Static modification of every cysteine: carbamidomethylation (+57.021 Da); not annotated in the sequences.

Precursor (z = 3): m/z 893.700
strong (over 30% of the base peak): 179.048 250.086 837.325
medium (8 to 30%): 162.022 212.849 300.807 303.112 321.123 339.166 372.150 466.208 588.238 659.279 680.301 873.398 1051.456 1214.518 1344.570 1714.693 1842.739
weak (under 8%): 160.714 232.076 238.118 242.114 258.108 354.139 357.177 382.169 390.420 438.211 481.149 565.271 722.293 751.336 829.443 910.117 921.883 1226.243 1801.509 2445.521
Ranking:
1. AADAHVDAHYYEQNEQPTGTCAAC [99%]
Backbone bonds with an ion: 13 of 23
Protein: Adenosine kinase (Adk, Q64640)
Species: Rattus norvegicus
Neutral mass: 2678.078 Da
Specificity: one end was not made by the enzyme
What each peak is:
179.05,y1
232.08,y2-H2O
250.09,y2
258.11,b3
303.11,y3-H2O
321.12,y3
354.14,internal EQN-H2O
357.18,internal PTGT
372.15,internal EQN
438.21,a5
466.21,b5
481.15,y4
565.27,b6
680.30,b7
751.34,b8
837.33,y8
921.88,b16²⁺
1051.46,b10
1214.52,b11
1714.69,b15
1842.74,b16

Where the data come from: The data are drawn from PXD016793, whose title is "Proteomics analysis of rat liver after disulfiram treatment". The sample originates from Rattus norvegicus. Recorded for this sample: strain: Sprague-Dawley; material: liver; treatment: none (standard diet alone); dose: 0 mg/kg body weight; medium: standard diet; time: 12 weeks. The protease here was trypsin. MS instrument: Q Exactive | fragmentation: HCD.